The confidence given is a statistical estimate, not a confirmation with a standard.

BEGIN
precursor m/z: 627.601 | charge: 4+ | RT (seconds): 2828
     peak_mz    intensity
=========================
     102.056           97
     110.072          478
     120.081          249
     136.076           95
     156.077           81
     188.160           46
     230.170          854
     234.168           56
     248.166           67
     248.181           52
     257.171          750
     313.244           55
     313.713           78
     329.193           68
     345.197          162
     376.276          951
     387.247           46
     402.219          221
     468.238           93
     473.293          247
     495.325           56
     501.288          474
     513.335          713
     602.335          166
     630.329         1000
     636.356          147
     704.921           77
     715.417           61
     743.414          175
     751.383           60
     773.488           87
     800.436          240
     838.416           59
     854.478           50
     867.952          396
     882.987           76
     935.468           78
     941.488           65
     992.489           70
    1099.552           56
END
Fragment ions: 102.056 (imm E) | 110.072 (imm H) | 120.081 (imm F) | 136.076 (imm Y) | 230.170 (intact tag) | 257.171 (y_2^2) | 313.713 (y_3^2) | 345.197 (b_1) | 376.276 (y_1) | 387.247 (y_4^2) | 402.219 (b_2) | 473.293 (a_3) | 495.325 (y_2-H2O) | 501.288 (b_3) | 513.335 (y_2) | 602.335 (a_4) | 630.329 (b_4) | 636.356 (internal-DK[TMT6plex]Y) | 704.921 (y_7^2) | 715.417 (a_5) | 743.414 (b_5) | 751.383 (internal-DK[TMT6plex]YD) | 773.488 (y_4) | 800.436 (b_6) | 854.478 (y_10^2) | 867.952 (b_12^2) | 882.987 (y_11^2) | 935.468 (internal-PSDK[TMT6plex]YD) | 941.488 (b_13^2) | 1099.552 (b_9)
Peptide candidates:
  [TMT6plex]-DGVELGPSDK[TMT6plex]YDFLHK[TMT6plex] - 0.99
Elemental formula: C106[13C]12H182N23[15N]3O33
Calculated monoisotopic mass: 2506.3676 Da
Bonds covered: 11 of 15
Protein match: Obscurin (Obscn, A2AAJ9)
Order not shown by the fragments: P7-D9, K10-D12

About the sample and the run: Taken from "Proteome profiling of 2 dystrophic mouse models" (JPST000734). Organism: Mus musculus. Recorded for this sample: strain: C57BL/6 background; material: tibialis anterior muscle; health: mixed: healthy and Duchenne muscular dystrophy models; time: 16 weeks of age; multiplexed genotypes: wild type, mdx, mdx52 (3 mice each); fraction: IEF fraction 56. Digestion of the proteins employed trypsin. MS2 spectra: HCD, acquired on Q Exactive.